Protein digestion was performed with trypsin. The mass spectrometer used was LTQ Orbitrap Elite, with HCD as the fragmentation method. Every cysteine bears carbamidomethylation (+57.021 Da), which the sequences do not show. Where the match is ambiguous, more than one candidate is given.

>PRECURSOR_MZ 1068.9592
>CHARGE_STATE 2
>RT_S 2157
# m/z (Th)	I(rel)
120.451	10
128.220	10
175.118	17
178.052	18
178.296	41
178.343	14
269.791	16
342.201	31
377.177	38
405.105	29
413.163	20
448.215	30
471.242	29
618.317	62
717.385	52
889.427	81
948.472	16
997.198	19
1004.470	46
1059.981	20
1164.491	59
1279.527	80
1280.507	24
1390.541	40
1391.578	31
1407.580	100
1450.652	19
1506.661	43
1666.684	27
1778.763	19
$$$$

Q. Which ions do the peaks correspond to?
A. {"y1 +R": 175.118, "y3 +SD": 377.177, "y4 +A": 448.215, "y6 +GL": 618.317, "y7 +V": 717.385, "y9 +GD": 889.427, "y10 +N[Deamidated]": 1004.470, "y11 +C": 1164.491, "y12 +D": 1279.527, "y13 +Q": 1407.580, "y14 +V": 1506.661, "y15 +C": 1666.684, "b3 +LLD": 342.201, "b4 +E": 471.242, "y13-NH3": 1390.541, "int. DEC": 405.105}

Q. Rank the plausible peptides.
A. LLDECVQDCN[Deamidated]GDVGLASDR
Confidence in the match: near certain, 99%

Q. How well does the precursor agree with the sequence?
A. The calculated m/z comes out at 1068.9623, for an error of -2.9 ppm.

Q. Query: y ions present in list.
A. y1, y3, y4, y6, y7, y9, y10, y11, y12, y13, y14 and y15.

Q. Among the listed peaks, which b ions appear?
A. b3 and b4.

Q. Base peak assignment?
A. At m/z 1407.580: y13, corresponding to the last 13 residues (QDCNGDVGLASDR), charge 1+.